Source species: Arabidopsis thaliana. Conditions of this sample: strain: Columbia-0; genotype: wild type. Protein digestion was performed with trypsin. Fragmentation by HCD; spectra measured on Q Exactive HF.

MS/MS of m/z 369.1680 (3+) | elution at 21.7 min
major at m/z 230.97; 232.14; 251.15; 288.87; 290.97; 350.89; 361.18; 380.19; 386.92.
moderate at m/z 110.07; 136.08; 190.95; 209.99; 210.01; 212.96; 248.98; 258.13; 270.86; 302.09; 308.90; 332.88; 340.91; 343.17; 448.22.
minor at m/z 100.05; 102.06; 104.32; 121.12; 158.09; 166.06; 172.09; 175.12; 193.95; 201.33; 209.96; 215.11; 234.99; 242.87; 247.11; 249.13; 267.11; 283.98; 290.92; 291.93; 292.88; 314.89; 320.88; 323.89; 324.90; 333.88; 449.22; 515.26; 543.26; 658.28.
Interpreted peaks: {"232.14": "y2", "380.19": "b3", "251.15": "b2", "361.18": "y3", "448.22": "y4", "110.07": "imm H", "343.17": "y3-H2O", "136.08": "imm Y", "172.09": "y3-H2O(2+)", "658.28": "b5", "543.26": "b4", "215.11": "y2-NH3", "175.12": "y1", "158.09": "y1-NH3", "102.06": "imm E", "515.26": "a4"}
Putative peptide: LHEYDSEGR
Estimated confidence: 0.99
Mass error: -1.3 ppm
Backbone bonds with an ion: 7 of 8
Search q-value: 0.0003